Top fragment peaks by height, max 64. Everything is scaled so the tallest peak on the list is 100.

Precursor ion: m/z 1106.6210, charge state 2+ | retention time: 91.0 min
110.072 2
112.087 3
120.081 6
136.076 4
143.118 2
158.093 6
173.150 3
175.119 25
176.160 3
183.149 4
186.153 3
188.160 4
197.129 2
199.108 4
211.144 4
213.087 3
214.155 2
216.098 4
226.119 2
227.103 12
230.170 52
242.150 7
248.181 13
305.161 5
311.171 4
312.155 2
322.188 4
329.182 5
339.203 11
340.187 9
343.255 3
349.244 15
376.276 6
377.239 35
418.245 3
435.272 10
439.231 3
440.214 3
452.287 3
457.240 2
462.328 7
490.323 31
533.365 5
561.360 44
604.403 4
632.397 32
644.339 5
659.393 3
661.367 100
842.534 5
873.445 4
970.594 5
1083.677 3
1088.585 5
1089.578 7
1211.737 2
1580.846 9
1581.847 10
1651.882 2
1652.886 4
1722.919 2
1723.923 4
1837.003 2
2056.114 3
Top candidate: (tmt)-FLAAPLQLQQPDPELFR (firm, 99%)
Formula: C101[13C]4H163N24[15N]O27 | Calculated monoisotopic mass: 2211.2255 Da | Precursor mass error: +0.9 ppm | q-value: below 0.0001 | Observed mass: 2211.227 Da | Stretches of unproven order: P5-L6, P11-D12, P13-E14
Fragment ions: [(175.119, "y1 +R"), (322.188, "y2 +F"), (435.272, "y3 +L"), (661.367, "y5 +PE"), (873.445, "y7 +PD"), (1580.846, "y13"), (1651.882, "y14 +A"), (1722.919, "y15 +A"), (377.239, "b1 +(tmt)-F"), (490.323, "b2 +L"), (561.360, "b3 +A"), (632.397, "b4 +A"), (842.534, "b6 +PL"), (970.594, "b7 +Q"), (1083.677, "b8 +L"), (1211.737, "b9 +Q"), (158.093, "y1-NH3"), (305.161, "y2-NH3"), (418.245, "y3-NH3"), (644.339, "y5-NH3"), (349.244, "a1"), (462.328, "a2"), (533.365, "a3"), (604.403, "a4"), (183.149, "PL-CO internal"), (199.108, "PE-CO internal"), (211.144, "PL internal"), (213.087, "PD internal"), (214.155, "LQ-CO internal"), (226.119, "QP internal"), (227.103, "PE internal"), (242.150, "LQ internal"), (339.203, "PLQ internal"), (340.187, "PEL internal"), (452.287, "PLQL internal"), (112.087, "immonium R-NH3"), (120.081, "immonium F"), (230.170, "intact tag"), (1581.847, "y13 13C"), (1652.886, "y14 13C"), (1723.923, "y15 13C")]

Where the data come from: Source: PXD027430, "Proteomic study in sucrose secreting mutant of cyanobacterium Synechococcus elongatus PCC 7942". The biological material was derived from Synechococcus elongatus PCC 7942 = FACHB-805. Proteomic analysis of a Synechococcus elongatus PCC 7942 strain engineered for inducible sucrose secretion, to see how sucrose export changes the proteome. Samples were TMT-labelled and pooled, so the single run holds several conditions mixed together. Recorded for this sample: strain: PCC 7942. The peptides result from digestion with trypsin. Instrument of acquisition: Q Exactive HF.